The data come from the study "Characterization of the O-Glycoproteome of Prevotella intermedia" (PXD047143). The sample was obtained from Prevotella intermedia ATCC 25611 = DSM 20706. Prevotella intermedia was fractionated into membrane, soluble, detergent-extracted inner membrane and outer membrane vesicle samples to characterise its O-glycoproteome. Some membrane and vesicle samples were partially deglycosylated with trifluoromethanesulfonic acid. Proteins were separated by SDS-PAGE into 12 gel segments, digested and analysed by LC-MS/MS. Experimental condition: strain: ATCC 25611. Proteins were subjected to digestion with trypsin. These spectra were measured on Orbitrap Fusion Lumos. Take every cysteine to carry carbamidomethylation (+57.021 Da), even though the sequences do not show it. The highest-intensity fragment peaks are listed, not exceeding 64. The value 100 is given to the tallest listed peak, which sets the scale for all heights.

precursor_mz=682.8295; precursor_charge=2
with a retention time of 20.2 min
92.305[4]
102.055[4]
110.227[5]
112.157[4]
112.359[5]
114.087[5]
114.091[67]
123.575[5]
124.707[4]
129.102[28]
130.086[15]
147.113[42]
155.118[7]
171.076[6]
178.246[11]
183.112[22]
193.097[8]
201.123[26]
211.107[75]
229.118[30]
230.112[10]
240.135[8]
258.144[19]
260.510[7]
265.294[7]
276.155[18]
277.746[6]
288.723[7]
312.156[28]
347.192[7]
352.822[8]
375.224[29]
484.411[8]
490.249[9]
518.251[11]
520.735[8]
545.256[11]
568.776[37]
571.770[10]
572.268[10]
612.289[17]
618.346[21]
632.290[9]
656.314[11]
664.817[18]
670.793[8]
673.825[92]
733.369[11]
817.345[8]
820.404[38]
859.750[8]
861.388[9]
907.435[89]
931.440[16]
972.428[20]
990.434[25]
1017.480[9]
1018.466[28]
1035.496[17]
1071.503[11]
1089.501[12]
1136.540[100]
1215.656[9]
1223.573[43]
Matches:
#1 (+42.01)-VSTQSSDKDVEK, 0.85
#2 another sequence or form, 0.15
PTMs: acetylation on the N-terminus; Monoisotopic mass: 1363.6467 Da; Explained intensity: 79%; Bonds covered: 11 of 11; Observed mass: 1363.644 Da; Residues the ladder does not order: none
Assigned peaks:
ion	m/z
imm E	102.055
a(1)	114.091
y(1)-18	129.102
y(1)-17	130.086
y(1)	147.113
a(2)	201.123
b(2)-18	211.107
b(2)	229.118
TQ internal	230.112
y(2)-18	258.144
y(2)	276.155
b(3)-18	312.156
y(3)	375.224
y(4)	490.249
y(9)^2+	518.251
b(5)	545.256
y(10)^2+	568.776
y(11)^2+	612.289
y(5)	618.346
b(6)	632.290
precursor-18^2+	673.825
y(6)	733.369
y(7)	820.404
y(8)	907.435
b(9)-18	972.428
b(9)	990.434
y(9)-18	1017.480
y(9)-17	1018.466
y(9)	1035.496
b(10)-18	1071.503
b(10)	1089.501
y(10)	1136.540
y(11)	1223.573